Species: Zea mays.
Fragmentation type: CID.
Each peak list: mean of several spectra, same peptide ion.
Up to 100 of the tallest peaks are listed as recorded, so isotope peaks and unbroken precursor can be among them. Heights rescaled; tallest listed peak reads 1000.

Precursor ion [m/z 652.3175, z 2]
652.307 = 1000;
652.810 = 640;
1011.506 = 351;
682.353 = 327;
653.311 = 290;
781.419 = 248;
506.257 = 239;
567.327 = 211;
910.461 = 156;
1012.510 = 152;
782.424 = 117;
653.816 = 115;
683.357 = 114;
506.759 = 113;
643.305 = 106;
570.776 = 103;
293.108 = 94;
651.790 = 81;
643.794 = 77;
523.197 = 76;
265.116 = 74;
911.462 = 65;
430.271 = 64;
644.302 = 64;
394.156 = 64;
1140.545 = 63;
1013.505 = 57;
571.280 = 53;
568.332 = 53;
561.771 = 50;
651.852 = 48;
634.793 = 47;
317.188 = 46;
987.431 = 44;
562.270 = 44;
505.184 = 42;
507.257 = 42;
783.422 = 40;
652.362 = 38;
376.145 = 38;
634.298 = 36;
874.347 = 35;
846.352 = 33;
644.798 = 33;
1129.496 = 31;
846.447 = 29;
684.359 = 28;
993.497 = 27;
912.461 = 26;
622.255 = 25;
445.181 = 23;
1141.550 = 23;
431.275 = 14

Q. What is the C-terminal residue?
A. Arginine, R.

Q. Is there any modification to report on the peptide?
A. No modifications to list.

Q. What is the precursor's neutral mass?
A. Neutral mass = 2 × (m/z − 1.00728) = 1302.620 Da.

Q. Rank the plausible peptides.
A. YETEVDHLAAR (firm)

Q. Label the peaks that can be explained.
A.
317.188: y3+
430.271: y4+
567.327: y5+
682.353: y6+
781.419: y7+
910.461: y8+
1011.506: y9+
506.257: y9++
1140.545: y10+
570.776: y10++
293.108: b2+
394.156: b3+
523.197: b4+
622.255: b5+
874.347: b7+
987.431: b8+
1129.496: b10+
993.497: y9-H2O+
561.771: y10-H2O++
376.145: b3-H2O+
505.184: b4-H2O+
265.116: a2+
846.352: a7+
643.305: precursor-H2O++
643.794: precursor-NH3++
652.307: precursor++
445.181: int TEVD
431.275: y4+ isotope
506.759: y9++ isotope
507.257: y9++ 2nd isotope
562.270: y10-H2O++ isotope
568.332: y5+ isotope
571.280: y10++ isotope
644.302: precursor-NH3++ isotope
644.798: precursor-NH3++ 2nd isotope
652.810: precursor++ isotope
653.311: precursor++ 2nd isotope
653.816: precursor++ 3rd isotope
683.357: y6+ isotope
684.359: y6+ 2nd isotope
782.424: y7+ isotope
783.422: y7+ 2nd isotope
911.462: y8+ isotope
912.461: y8+ 2nd isotope
1012.510: y9+ isotope
1013.505: y9+ 2nd isotope
1141.550: y10+ isotope

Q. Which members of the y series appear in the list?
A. y3, y4, y5, y6, y7, y8, y9 and y10.

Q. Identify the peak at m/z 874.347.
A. m/z: 874.347 | Ion: b7+ | Description: the first 7 residues (YETEVDH), charge 1+

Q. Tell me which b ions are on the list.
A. b2, b3, b4, b5, b7, b8 and b10.